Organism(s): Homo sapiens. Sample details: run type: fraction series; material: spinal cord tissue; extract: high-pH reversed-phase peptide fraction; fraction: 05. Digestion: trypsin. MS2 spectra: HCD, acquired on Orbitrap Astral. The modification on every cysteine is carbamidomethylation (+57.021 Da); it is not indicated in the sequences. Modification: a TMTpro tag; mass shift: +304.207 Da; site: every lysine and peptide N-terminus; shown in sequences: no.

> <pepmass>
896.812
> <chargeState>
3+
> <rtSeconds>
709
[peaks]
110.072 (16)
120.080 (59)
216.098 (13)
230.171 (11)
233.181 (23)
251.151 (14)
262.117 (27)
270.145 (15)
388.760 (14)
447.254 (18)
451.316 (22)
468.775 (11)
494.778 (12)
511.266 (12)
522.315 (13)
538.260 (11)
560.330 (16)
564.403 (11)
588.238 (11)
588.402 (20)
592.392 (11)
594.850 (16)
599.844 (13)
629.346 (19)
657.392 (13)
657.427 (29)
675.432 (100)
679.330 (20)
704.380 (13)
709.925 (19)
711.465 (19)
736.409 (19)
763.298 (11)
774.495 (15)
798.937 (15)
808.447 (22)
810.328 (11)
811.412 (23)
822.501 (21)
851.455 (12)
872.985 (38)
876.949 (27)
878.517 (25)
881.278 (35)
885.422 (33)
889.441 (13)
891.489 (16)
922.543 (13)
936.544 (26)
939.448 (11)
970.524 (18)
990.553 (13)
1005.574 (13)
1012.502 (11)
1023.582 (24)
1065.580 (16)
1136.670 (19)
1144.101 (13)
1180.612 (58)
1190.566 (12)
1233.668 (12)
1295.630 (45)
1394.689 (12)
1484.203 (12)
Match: LGLSFNSISAVDN[Deamidated]GSLANTPHLR (99%)
Calculated mass: 2687.4203 Da
Protein's organism: Homo sapiens
Neutral mass: 2687.414 Da
Order not fixed by the main ion series: L1-L3, S9-A10, G14-L16, A17-T19, P20-R23
Marked peaks: 110.072 (imm H), 120.080 (imm F), 216.098 (internal NT), 251.151 (internal HL), 262.117 (internal FN), 522.315 (y4), 588.402 (b3), 657.427 (b4-H2O), 675.432 (b4), 808.447 (y7), 822.501 (b5), 876.949 (y17²⁺), 936.544 (b6), 990.553 (y9-H2O), 1005.574 (b7-H2O), 1023.582 (b7), 1065.580 (y10), 1136.670 (b8), 1180.612 (y11), 1295.630 (y12), 1394.689 (y13)